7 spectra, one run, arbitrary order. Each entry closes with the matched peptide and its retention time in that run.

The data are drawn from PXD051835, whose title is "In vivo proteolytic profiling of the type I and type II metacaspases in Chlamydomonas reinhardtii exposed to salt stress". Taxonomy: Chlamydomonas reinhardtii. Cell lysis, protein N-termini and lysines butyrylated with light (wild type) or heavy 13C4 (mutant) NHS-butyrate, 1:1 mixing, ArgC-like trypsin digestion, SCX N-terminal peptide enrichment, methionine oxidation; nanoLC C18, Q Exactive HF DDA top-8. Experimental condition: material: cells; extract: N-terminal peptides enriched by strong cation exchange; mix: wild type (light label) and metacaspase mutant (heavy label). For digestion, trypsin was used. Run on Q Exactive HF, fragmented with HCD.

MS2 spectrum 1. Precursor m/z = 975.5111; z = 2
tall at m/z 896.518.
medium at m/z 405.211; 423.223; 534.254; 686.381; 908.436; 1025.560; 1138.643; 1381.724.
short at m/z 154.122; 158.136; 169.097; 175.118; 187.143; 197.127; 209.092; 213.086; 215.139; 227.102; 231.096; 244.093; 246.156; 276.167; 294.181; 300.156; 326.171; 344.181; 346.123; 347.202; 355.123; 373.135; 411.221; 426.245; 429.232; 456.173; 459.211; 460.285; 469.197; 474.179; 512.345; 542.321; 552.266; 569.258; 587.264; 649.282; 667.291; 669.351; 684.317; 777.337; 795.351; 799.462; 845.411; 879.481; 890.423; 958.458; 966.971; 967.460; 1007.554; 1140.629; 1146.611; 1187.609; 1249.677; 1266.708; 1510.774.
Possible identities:
- QPLTEDQLEPLPELTAR, 99%
Peaks accounted for: 175.118 -> y1 | 246.156 -> y2 | 347.202 -> y3 | 460.285 -> y4 | 686.381 -> y6 | 799.462 -> y7 | 896.518 -> y8 | 1025.560 -> y9 | 1138.643 -> y10 | 1266.708 -> y11 | 1381.724 -> y12 | 1510.774 -> y13 | 684.317 -> b6 | 669.351 -> y6-NH3 | 1007.554 -> y9-H2O | 1249.677 -> y11-NH3 | 209.092 -> b2-NH3 | 423.223 -> b4-NH3 | 552.266 -> b5-NH3 | 667.291 -> b6-NH3 | 795.351 -> b7-NH3 | 908.436 -> b8-NH3 | 187.143 -> internal LT-CO | 197.127 -> internal LT-H2O | 213.086 -> internal TE-H2O | 215.139 -> internal LT | 227.102 -> internal EP | 231.096 -> internal TE | 244.093 -> internal DQ | 326.171 -> internal LTE-H2O | 344.181 -> internal LTE | 346.123 -> internal TED | 355.123 -> internal EDQ-H2O | 373.135 -> internal EDQ | 474.179 -> internal TEDQ
RT: 162.4 min

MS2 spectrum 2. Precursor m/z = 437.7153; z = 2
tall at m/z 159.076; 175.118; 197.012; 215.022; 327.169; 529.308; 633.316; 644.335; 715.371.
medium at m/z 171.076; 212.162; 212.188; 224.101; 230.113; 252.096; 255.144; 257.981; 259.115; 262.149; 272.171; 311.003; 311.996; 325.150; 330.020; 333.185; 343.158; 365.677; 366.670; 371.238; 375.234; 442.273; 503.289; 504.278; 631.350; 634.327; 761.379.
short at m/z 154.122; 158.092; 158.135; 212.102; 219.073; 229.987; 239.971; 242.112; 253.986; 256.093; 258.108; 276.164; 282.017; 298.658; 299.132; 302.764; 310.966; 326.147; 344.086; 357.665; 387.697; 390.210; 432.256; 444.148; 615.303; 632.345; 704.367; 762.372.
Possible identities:
- [Acetyl]-AGAEELSR, 99%
Peaks accounted for: 175.118 -> y1 | 262.149 -> y2 | 375.234 -> y3 | 504.278 -> y4 | 633.316 -> y5 | 761.379 -> y7 | 171.076 -> b2 | 242.112 -> b3 | 158.092 -> y1-NH3 | 615.303 -> y5-H2O | 224.101 -> b3-H2O | 258.108 -> internal GAE
RT: 50.3 min

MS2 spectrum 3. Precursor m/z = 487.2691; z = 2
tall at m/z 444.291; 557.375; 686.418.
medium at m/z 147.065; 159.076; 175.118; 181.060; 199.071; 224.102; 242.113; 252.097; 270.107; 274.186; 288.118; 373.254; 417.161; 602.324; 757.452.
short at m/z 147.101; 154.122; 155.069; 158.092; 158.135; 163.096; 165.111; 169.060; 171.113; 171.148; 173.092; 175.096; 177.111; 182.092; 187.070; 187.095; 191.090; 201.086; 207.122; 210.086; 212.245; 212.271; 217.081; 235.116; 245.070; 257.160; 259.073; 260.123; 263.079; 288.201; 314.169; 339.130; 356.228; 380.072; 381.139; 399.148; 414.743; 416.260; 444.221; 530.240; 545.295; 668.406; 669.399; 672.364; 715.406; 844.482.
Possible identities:
- [Acetyl]-SSAELAVVR, 99%
Peaks accounted for: 175.118 -> y1 | 274.186 -> y2 | 373.254 -> y3 | 444.291 -> y4 | 557.375 -> y5 | 686.418 -> y6 | 757.452 -> y7 | 844.482 -> y8 | 217.081 -> b2 | 288.118 -> b3 | 417.161 -> b4 | 530.240 -> b5 | 158.092 -> y1-NH3 | 257.160 -> y2-NH3 | 356.228 -> y3-NH3 | 668.406 -> y6-H2O | 199.071 -> b2-H2O | 270.107 -> b3-H2O | 399.148 -> b4-H2O | 260.123 -> a3 | 159.076 -> internal SA | 171.113 -> internal AV | 173.092 -> internal AE-CO | 201.086 -> internal AE | 314.169 -> internal AEL
RT: 91.5 min

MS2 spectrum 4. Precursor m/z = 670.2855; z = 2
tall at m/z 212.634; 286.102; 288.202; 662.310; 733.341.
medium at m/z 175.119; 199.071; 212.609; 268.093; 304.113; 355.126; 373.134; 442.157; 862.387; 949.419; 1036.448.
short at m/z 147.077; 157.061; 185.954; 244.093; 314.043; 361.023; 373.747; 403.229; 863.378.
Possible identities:
- [Acetyl]-SSSSSEAGSDDLR, 99%
Peaks accounted for: 175.119 -> y1 | 288.202 -> y2 | 403.229 -> y3 | 662.310 -> y6 | 733.341 -> y7 | 862.387 -> y8 | 949.419 -> y9 | 1036.448 -> y10 | 304.113 -> b3 | 199.071 -> b2-H2O | 286.102 -> b3-H2O | 373.134 -> b4-H2O
RT: 37.6 min

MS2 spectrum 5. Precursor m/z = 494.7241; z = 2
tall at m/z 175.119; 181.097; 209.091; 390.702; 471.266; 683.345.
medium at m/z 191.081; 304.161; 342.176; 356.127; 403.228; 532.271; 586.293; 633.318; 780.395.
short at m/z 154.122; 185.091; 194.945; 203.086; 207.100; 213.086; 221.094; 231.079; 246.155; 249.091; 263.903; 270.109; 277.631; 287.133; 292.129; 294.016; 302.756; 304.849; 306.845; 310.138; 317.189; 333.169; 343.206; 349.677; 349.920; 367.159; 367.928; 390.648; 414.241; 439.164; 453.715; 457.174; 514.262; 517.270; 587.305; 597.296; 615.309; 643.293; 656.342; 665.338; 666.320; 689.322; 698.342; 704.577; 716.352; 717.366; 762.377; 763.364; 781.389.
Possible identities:
- [Gln->pyro-Glu]-QPM[Oxidation]TEVER, 99%
Peaks accounted for: 175.119 -> y1 | 304.161 -> y2 | 403.228 -> y3 | 532.271 -> y4 | 633.318 -> y5 | 209.091 -> b2 | 356.127 -> b3 | 457.174 -> b4 | 287.133 -> y2-NH3 | 514.262 -> y4-H2O | 615.309 -> y5-H2O | 716.352 -> y6-CH4SO | 191.081 -> b2-H2O | 292.129 -> b3-CH4SO | 439.164 -> b4-H2O | 181.097 -> a2 | 221.094 -> internal M[Oxidation]T-CO | 231.079 -> internal M[Oxidation]T-H2O | 249.091 -> internal M[Oxidation]T
RT: 40.2 min

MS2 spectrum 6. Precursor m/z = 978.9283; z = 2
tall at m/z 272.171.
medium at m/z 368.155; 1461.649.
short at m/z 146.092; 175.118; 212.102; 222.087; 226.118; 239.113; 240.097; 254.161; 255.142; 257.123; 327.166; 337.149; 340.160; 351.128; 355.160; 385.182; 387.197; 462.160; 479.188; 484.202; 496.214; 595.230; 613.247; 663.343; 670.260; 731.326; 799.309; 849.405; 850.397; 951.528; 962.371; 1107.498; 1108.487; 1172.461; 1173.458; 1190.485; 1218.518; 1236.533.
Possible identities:
- [Gln->pyro-Glu]-QQQQPQEEEGEYIDPR, 99%
Peaks accounted for: 175.118 -> y1 | 272.171 -> y2 | 387.197 -> y3 | 663.343 -> y5 | 849.405 -> y7 | 1107.498 -> y9 | 1236.533 -> y10 | 1461.649 -> y12 | 731.326 -> y12^2 | 240.097 -> b2 | 368.155 -> b3 | 496.214 -> b4 | 254.161 -> y2-H2O | 255.142 -> y2-NH3 | 1218.518 -> y10-H2O | 222.087 -> b2-H2O | 351.128 -> b3-NH3 | 479.188 -> b4-NH3 | 212.102 -> a2 | 340.160 -> a3 | 226.118 -> internal QP | 257.123 -> internal QQ | 337.149 -> internal PQE-H2O | 355.160 -> internal PQE | 385.182 -> internal QQQ | 484.202 -> internal PQEE | 613.247 -> internal PQEEE
RT: 78.7 min

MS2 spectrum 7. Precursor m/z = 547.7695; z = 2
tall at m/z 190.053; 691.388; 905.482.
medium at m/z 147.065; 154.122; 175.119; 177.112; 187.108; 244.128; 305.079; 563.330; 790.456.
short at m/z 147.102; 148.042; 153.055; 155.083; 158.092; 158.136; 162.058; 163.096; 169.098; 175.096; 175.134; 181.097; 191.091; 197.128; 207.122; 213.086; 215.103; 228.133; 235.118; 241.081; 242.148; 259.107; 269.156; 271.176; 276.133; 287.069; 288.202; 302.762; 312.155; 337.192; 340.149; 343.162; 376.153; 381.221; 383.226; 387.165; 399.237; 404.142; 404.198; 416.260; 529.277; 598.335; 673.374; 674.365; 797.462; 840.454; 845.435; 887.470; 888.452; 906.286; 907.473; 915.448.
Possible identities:
- [Acetyl]-M[Oxidation]DVQFQIR, 99%
Peaks accounted for: 175.119 -> y1 | 288.202 -> y2 | 416.260 -> y3 | 563.330 -> y4 | 691.388 -> y5 | 790.456 -> y6 | 905.482 -> y7 | 190.053 -> b1 | 305.079 -> b2 | 158.092 -> y1-NH3 | 271.176 -> y2-NH3 | 399.237 -> y3-NH3 | 674.365 -> y5-NH3 | 887.470 -> y7-H2O | 888.452 -> y7-NH3 | 241.081 -> b2-CH4SO | 287.069 -> b2-H2O | 340.149 -> b3-CH4SO | 162.058 -> a1 | 376.153 -> a3 | 187.108 -> internal DV-CO | 215.103 -> internal DV | 228.133 -> internal VQ | 242.148 -> internal QI | 276.133 -> internal QF | 343.162 -> internal DVQ
RT: 104.5 min